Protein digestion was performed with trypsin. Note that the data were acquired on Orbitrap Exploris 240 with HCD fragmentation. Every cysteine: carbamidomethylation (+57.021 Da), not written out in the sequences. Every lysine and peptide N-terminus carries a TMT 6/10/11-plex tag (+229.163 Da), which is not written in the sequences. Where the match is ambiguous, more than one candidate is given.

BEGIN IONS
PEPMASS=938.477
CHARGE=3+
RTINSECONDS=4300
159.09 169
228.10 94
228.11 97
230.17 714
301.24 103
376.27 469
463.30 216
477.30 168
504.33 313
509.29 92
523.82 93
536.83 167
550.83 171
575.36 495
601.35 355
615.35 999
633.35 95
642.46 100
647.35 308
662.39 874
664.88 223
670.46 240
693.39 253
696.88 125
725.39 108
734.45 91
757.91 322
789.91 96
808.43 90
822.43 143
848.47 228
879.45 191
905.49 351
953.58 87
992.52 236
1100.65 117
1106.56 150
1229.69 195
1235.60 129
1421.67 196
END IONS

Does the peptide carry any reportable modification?
Yes, the peptide carries oxidation on M1.

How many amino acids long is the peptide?
Its length is 18 residues.

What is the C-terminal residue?
Lysine, K.

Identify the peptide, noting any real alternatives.
M[Oxidation]KPWFEVGEENSGWSAQK (near certain)

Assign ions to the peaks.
{"immonium W": 159.09, "tag ion": 230.17, "y1": 376.27, "y2": 504.33, "b4^2": 509.29, "y3": 575.36, "b6^2": 647.35, "y4": 662.39, "b2-64": 670.46, "b7^2": 696.88, "b8^2": 725.39, "b2": 734.45, "b9^2": 789.91, "y5": 848.47, "y6": 905.49, "b4-64": 953.58, "y7": 992.52, "b5-64": 1100.65, "y8": 1106.56, "b6-64": 1229.69, "y9": 1235.60, "y11": 1421.67}

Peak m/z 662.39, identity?
m/z 662.39 is due to y4, that is, the last 4 residues (SAQK), charge 1+.

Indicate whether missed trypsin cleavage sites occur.
Zero.

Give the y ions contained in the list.
y1, y2, y3, y4, y5, y6, y7, y8, y9 and y11.